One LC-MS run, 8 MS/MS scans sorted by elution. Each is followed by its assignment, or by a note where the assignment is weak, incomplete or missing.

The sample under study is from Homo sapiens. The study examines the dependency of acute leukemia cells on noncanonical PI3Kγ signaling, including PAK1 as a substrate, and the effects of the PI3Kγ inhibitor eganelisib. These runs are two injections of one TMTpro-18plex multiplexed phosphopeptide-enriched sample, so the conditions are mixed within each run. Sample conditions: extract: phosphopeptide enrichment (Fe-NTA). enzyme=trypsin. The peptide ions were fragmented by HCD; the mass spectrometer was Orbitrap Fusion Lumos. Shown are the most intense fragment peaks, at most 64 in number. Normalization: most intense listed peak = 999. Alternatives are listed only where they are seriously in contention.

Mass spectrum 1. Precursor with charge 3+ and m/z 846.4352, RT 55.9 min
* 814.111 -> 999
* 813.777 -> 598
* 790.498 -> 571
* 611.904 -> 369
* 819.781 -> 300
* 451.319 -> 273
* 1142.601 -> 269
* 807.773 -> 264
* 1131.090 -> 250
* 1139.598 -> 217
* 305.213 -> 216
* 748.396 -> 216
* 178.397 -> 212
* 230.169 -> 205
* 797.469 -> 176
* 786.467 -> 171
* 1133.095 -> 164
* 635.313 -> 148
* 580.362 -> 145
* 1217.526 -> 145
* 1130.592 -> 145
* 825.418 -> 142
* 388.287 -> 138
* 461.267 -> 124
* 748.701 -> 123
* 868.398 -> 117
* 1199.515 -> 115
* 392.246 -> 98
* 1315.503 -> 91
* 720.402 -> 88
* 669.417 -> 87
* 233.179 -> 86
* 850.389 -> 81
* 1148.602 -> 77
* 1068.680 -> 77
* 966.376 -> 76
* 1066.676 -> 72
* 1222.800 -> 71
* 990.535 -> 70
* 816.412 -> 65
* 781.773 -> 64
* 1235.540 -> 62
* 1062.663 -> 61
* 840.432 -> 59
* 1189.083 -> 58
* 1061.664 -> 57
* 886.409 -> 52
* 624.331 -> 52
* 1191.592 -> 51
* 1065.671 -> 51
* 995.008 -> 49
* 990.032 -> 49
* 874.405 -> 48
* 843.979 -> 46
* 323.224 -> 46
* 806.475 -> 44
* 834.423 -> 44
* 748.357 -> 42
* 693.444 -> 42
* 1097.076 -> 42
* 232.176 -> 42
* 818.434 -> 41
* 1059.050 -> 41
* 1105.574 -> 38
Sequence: (tmtpro)-SS(ph)YEDYADK(tmtpro)PLEK(tmtpro) - 98%
Monoisotopic mass: 2536.2920 Da
Mass error: -3.2 ppm
Bonds covered: 10 of 12
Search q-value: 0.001
Assignments:
ion	m/z
y1	451.319
y2	580.362
y3	693.444
y4	790.498
y5	1222.800
y5++	611.904
y6++	669.417
y8++	786.467
y9++	843.979
y11++	990.032
b1	392.246
b5	966.376
b8	1315.503
b9++	874.405
b2-H3PO4	461.267
b3-H3PO4	624.331
b5-H3PO4	868.398
b8-H3PO4	1217.526
b9-H3PO4++	825.418
b12-H3PO4++	995.008
precursor-H3PO4+++	813.777
precursor-H2O+++	840.432
whole tag	305.213
precursor-H3PO4+++ isotope	814.111
y11++ isotope	990.535

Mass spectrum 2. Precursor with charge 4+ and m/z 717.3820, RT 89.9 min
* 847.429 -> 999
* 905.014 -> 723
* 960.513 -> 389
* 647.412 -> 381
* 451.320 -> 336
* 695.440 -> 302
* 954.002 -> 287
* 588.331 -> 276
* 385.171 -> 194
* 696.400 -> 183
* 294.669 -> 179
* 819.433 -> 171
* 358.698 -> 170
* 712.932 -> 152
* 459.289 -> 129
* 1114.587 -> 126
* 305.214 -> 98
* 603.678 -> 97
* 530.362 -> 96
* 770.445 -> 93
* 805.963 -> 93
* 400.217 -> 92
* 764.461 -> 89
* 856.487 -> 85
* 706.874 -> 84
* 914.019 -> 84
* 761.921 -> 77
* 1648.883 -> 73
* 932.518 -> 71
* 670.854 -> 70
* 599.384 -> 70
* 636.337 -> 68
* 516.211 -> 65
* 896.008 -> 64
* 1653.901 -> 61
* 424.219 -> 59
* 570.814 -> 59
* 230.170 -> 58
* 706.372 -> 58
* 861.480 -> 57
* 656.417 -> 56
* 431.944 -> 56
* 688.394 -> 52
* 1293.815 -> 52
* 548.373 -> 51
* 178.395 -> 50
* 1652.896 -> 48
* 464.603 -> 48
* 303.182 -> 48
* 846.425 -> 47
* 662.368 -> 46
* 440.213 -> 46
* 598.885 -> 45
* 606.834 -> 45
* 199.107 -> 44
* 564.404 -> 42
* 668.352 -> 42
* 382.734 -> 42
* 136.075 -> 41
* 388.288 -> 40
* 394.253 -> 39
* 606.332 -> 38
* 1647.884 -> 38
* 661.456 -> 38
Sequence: (tmtpro)-PGEQMIPTADMPK(tmtpro)S(ph)PFK(tmtpro) - 99%
Monoisotopic mass: 2865.4992 Da
Mass error: -0.1 ppm
Bonds covered: 9 of 16
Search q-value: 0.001
Assignments:
ion	m/z
y1	451.320
y3	695.440
y6++	696.400
y6+++	464.603
y7++	761.921
y8++	819.433
y11++	954.002
y11+++	636.337
b2	459.289
b3	588.331
b5	847.429
b6	960.513
y4-H3PO4	764.461
y4-H3PO4++	382.734
y5-H3PO4++	598.885
y6-H3PO4	1293.815
y6-H3PO4++	647.412
y7-H3PO4++	712.932
y8-H3PO4++	770.445
y9-H3PO4++	805.963
y10-H3PO4++	856.487
y11-H3PO4++	905.014
a6	932.518
int PT	199.107
int PTAD	385.171
int PTADM	516.211
int PK(tmtpro)	530.362
whole tag	305.214

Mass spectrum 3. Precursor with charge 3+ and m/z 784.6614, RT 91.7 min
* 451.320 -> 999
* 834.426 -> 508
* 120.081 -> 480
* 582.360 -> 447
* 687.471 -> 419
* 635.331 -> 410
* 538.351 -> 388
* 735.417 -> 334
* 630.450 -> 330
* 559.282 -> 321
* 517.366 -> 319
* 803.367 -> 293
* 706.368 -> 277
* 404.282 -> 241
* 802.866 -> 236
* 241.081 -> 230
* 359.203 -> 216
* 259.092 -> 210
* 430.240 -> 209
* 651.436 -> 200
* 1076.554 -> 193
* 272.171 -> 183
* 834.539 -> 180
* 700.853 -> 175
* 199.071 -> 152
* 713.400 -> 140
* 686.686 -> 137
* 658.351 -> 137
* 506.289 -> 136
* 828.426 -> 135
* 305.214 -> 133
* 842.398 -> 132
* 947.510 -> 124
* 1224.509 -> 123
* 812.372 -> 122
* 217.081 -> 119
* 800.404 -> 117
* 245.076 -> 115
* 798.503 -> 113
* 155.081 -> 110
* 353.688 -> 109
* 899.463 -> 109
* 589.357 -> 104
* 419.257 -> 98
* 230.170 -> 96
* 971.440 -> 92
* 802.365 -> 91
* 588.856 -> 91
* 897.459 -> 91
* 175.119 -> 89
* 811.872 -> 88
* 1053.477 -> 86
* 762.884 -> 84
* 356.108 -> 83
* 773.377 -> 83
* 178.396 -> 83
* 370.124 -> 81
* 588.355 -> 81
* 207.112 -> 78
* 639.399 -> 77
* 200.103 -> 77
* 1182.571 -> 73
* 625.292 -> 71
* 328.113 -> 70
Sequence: (tmtpro)-VLLGFS(ph)S(ph)DES(ph)DVEASPR - 95%
Monoisotopic mass: 2350.9697 Da
Mass error: -3.1 ppm
Bonds covered: 12 of 16
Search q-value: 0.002
Assignments:
ion	m/z
y1	175.119
y2	272.171
y3	359.203
y4	430.240
y5	559.282
y6	658.351
y7	773.377
b1	404.282
b2	517.366
b3	630.450
b4	687.471
b5	834.539
y4-NH3++	207.112
y8-H3PO4	842.398
y9-H3PO4	971.440
imm. F	120.081
whole tag	305.214

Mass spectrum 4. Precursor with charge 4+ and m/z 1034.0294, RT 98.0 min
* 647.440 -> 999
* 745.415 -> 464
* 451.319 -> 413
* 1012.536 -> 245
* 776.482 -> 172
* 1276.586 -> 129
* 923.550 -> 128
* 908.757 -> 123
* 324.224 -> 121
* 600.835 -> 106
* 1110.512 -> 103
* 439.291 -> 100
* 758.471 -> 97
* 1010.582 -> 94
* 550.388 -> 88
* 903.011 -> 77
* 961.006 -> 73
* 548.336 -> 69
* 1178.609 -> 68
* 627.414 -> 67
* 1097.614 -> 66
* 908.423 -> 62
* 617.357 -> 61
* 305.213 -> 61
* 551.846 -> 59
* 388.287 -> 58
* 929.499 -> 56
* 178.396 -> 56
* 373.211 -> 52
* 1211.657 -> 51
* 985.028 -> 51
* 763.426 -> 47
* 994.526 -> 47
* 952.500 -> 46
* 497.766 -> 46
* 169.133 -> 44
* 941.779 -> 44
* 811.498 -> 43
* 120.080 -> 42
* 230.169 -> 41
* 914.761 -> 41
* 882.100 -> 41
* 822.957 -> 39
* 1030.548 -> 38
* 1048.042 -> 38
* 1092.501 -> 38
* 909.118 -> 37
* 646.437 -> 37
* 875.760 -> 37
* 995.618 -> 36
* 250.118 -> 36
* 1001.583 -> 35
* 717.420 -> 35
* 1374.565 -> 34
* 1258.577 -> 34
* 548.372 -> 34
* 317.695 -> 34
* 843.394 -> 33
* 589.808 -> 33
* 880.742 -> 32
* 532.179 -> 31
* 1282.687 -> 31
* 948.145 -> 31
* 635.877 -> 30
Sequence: (tmtpro)-GSVS(ph)QPSTPS(ph)PPK(tmtpro)PTGIFQTSANSSFEPVK(tmtpro) selected as M+1 - 65% / (tmtpro)-GSVS(ph)QPST(ph)PSPPK(tmtpro)PTGIFQTSANSSFEPVK(tmtpro) selected as M+1 - 15% / (tmtpro)-GSVSQPS(ph)TPS(ph)PPK(tmtpro)PTGIFQTSANSSFEPVK(tmtpro) selected as M+1 - 5%
The fragments leave the site open.
Assignments under the best match:
ion	m/z
y1	451.319
y2	550.388
y3	647.440
y3++	324.224
y4	776.482
y5	923.550
y6	1010.582
y7	1097.614
y8	1211.657
y9	1282.687
b3	548.336
b5	843.394
y4-H2O	758.471
b4-H3PO4	617.357
b5-H3PO4	745.415
b7-H3PO4	929.499
b8-H3PO4	1030.548
b8-H2O	1110.512
b10-H2O	1374.565
b13-H3PO4++	961.006
int PPK(tmtpro)	627.414
imm. F	120.080
whole tag	305.213

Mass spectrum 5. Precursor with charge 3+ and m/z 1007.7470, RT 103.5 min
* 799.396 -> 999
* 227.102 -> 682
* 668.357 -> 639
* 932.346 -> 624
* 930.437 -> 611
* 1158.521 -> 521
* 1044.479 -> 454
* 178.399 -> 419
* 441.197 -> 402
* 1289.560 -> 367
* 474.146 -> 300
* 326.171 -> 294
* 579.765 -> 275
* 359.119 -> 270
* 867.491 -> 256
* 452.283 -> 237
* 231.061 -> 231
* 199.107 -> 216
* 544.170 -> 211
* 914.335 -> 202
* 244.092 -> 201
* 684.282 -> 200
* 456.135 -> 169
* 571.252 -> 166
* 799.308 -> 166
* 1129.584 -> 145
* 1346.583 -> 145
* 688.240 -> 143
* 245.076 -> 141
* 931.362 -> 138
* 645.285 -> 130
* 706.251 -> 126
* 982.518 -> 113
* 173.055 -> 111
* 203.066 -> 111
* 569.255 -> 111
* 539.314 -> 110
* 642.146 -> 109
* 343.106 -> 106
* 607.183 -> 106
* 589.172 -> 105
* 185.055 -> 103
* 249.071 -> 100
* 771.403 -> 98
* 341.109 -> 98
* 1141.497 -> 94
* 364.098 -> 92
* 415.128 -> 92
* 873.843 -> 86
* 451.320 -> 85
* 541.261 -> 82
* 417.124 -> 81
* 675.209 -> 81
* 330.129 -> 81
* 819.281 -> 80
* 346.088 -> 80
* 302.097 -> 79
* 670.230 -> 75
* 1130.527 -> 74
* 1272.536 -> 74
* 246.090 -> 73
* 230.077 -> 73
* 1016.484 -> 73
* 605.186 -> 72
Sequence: (tmtpro)-FSEMMNNMGGDEDVDLPEVDGADDD - 99%
Monoisotopic mass: 3020.2170 Da
Mass error: +0.7 ppm
Bonds covered: 14 of 24
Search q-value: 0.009
Assignments:
ion	m/z
y2	249.071
y3	364.098
y6	607.183
y7	706.251
y9	932.346
b1	452.283
b2	539.314
b3	668.357
b4	799.396
b5	930.437
b6	1044.479
b7	1158.521
b8	1289.560
b9	1346.583
y2-H2O	231.061
y3-H2O	346.088
y4-H2O	417.124
y5-H2O	474.146
y6-H2O	589.172
y7-H2O	688.240
y9-H2O	914.335
b7-NH3	1141.497
b8-NH3	1272.536
a4	771.403
a6	1016.484
a7	1130.527
int GD	173.055
int PE-CO	199.107
int PE	227.102
int GGD	230.077
int DGA	244.092
int DE	245.076
int MN	246.090
int GDE	302.097
int DLP	326.171
int DVD	330.129
int GGDE	359.119
int PEVD	441.197
int PEVDGA	569.255

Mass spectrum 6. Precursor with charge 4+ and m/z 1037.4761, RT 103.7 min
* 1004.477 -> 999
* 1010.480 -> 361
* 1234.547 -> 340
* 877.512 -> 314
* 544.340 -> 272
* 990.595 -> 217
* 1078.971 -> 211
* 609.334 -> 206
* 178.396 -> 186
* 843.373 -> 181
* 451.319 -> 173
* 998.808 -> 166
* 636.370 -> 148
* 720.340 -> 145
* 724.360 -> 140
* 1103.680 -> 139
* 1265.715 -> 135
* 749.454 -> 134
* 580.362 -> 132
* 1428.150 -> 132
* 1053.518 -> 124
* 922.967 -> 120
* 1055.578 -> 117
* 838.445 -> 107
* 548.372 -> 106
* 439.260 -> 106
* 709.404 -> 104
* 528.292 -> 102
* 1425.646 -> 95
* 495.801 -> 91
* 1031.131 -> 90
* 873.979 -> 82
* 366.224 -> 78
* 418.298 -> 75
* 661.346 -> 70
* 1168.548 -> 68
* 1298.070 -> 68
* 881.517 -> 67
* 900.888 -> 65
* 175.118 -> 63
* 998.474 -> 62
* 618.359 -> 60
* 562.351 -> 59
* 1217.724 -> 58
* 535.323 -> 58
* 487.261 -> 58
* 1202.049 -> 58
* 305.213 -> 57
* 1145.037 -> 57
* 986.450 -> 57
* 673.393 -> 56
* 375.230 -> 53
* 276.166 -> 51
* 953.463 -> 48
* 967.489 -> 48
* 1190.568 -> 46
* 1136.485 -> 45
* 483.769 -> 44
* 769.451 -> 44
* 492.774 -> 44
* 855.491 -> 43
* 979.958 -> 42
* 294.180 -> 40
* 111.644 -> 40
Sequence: (tmtpro)-MVTLQLLNQQEQEK(tmtpro)EES(ph)S(ph)S(ph)EEEEEK(tmtpro) - 90%
Monoisotopic mass: 4145.8864 Da
Mass error: -2.7 ppm
Bonds covered: 12 of 24
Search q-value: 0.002
Assignments:
ion	m/z
y1	451.319
y2	580.362
y3	709.404
y4	838.445
y5	967.489
b2	535.323
b3	636.370
b4	749.454
b5	877.512
b6	990.595
b7	1103.680
b8	1217.724
y2-H2O	562.351
b3-H2O	618.359
whole tag	305.213

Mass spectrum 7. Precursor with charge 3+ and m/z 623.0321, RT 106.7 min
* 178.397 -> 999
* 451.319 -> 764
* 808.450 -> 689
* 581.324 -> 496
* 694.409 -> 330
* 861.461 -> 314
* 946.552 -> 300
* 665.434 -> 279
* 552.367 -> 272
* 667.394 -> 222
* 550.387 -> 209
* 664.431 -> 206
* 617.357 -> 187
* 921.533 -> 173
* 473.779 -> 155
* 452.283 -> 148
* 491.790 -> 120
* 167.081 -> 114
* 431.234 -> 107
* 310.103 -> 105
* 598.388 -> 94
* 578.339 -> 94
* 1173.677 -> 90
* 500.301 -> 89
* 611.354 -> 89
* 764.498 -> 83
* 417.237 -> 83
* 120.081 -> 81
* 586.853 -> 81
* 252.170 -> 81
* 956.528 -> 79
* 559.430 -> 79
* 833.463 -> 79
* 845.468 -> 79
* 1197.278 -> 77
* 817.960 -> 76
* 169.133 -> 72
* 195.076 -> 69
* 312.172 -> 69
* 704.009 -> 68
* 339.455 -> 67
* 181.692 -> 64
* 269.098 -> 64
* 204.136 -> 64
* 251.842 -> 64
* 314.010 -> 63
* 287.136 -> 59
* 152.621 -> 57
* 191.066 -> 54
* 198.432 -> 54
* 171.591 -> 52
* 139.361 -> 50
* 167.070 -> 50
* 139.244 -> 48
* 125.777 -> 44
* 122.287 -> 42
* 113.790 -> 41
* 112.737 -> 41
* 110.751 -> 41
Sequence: (tmtpro)-FEINLIS(-h2o)PDTK(tmtpro) - 85%
Monoisotopic mass: 1866.0748 Da
Mass error: -0.2 ppm
Bonds covered: 9 of 10
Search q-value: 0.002
Assignments:
ion	m/z
y1	451.319
y2	552.367
y3	667.394
y5	833.463
y5++	417.237
y6	946.552
y6++	473.779
y8	1173.677
b1	452.283
b2	581.324
b3	694.409
b4	808.450
b5	921.533
y8-H2O++	578.339
precursor-NH3+++	617.357
int S(-h2o)P	167.081
imm. F	120.081

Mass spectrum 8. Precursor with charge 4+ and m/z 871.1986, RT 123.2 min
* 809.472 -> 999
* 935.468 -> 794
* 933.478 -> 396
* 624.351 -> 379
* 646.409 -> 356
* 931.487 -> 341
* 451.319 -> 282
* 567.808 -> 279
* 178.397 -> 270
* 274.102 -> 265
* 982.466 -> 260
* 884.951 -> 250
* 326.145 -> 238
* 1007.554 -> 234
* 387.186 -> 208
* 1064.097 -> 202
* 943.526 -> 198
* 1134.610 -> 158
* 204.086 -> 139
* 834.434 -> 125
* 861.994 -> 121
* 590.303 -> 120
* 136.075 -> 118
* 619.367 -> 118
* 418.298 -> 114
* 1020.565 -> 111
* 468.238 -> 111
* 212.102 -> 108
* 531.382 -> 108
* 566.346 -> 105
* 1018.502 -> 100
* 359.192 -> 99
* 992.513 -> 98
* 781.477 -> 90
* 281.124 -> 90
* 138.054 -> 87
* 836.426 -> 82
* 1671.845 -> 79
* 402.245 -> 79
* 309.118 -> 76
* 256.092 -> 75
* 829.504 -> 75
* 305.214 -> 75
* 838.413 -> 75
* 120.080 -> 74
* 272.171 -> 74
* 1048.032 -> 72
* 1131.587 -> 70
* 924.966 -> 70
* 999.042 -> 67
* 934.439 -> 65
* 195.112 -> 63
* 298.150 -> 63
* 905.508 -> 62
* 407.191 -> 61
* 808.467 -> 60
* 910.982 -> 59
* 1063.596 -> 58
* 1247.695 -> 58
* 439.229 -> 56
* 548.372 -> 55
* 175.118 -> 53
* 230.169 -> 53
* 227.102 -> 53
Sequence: (tmtpro)-LLDYPNNLLSAPPPDVTQLT(ph)PPSHDLNR - 98%
Monoisotopic mass: 3480.7615 Da
Mass error: +1.1 ppm
Bonds covered: 12 of 27
Assignments:
ion	m/z
y1	175.118
y3	402.245
y7	838.413
y8	935.468
y8++	468.238
y17++	982.466
b1	418.298
b2	531.382
b3	646.409
b4	809.472
b6	1020.565
b7	1134.610
b8	1247.695
y9-H3PO4	1018.502
y10-H3PO4	1131.587
y15-H3PO4	1671.845
y15-H3PO4++	836.426
y16-H3PO4++	884.951
y17-H3PO4++	933.478
a4	781.477
int PP	195.112
int PN	212.102
int PNN	326.145
int PPPD	407.191
int PNNL	439.229
imm. Y	136.075
whole tag	305.214